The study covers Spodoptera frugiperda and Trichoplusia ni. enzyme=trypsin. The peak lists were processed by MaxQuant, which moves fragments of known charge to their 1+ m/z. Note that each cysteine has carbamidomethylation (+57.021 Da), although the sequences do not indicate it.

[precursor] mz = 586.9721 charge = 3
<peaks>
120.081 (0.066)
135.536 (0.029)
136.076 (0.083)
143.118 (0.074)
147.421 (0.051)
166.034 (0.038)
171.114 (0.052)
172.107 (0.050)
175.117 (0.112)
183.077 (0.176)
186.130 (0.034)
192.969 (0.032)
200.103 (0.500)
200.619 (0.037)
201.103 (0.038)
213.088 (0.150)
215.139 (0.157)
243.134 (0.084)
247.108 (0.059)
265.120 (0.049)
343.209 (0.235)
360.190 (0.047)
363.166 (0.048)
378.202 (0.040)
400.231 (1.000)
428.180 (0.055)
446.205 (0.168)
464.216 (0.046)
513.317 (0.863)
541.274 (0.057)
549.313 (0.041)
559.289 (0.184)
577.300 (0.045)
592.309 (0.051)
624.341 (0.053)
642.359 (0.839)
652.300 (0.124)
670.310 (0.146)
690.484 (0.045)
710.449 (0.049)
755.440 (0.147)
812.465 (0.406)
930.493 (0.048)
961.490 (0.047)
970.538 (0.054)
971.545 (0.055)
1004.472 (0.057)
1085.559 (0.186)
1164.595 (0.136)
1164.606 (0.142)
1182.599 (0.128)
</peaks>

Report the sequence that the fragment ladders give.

With a charge of 3+, the precursor at m/z 586.9721 amounts to 1757.894 Da as a neutral molecule.

y ladder, starting at 19.018 for water plus a proton, read from the C-terminus:
y1 175.117: +156.099 = R
y3 343.209: +168.092 = a gap that fits A + P (order open)
y4 400.231: +57.022 = G
y5 513.317: +113.086 = L/I
y6 642.359: +129.042 = E
y7 755.440: +113.081 = L/I
y8 812.465: +57.025 = G
y10 970.538: +158.073 = a gap that fits A + S, or G + T (order open)
y11 1085.559: +115.021 = D
y12 1182.599: +97.040 = P
Step from the last y ion to MH+: 576.30 = a gap, left open

b ions: N-terminus first, starting mass one proton (1.007):
b2 200.103: +199.096 = a gap that fits A + Q (order open)
b3 363.166: +163.063 = Y
b4 464.216: +101.050 = T
b5 577.300: +113.084 = L/I
b 1004.472: +427.172 = a gap, left open

That gives [199.096 Da]YTLPD[158.073 Da]GLELG[168.092 Da]R; these steps do not settle the rest. Each L may be isoleucine.

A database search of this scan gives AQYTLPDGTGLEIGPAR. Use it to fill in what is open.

199.096 Da is AQ, whose residues add up to 199.096.
158.073 Da is GT, whose residues add up to 158.069.
168.092 Da is PA, whose residues add up to 168.090.
Total: 1757.895 Da calculated, 1757.894 Da from the precursor.

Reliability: 99%
Assignments:
m/z 400.231: y4
m/z 513.317: y5
m/z 642.359: y6
m/z 200.103: b2
m/z 812.465: y8
m/z 343.209: y3
m/z 1085.559: y11
m/z 559.289: b5-H2O
m/z 183.077: b2-NH3
m/z 446.205: b4-H2O
m/z 215.139: int(TL)
m/z 213.088: int(PD)
m/z 755.440: y7
m/z 1164.606: y12-H2O
m/z 1182.599: y12
m/z 175.117: y1
m/z 243.134: int(LE)
m/z 136.076: immonium Y
m/z 143.118: int(GL-CO)
m/z 247.108: int(YT-H2O)
m/z 1004.472: b10
m/z 428.180: int(PDGTG)
m/z 971.545: y10 isotope
m/z 970.538: y10
m/z 624.341: y6-H2O
m/z 171.114: int(GL)
m/z 172.107: y3(2+)
m/z 265.120: int(YT)
m/z 363.166: b3
m/z 360.190: int(YTL-H2O)
m/z 464.216: b4
m/z 577.300: b5
m/z 378.202: int(YTL)
m/z 200.619: y4(2+)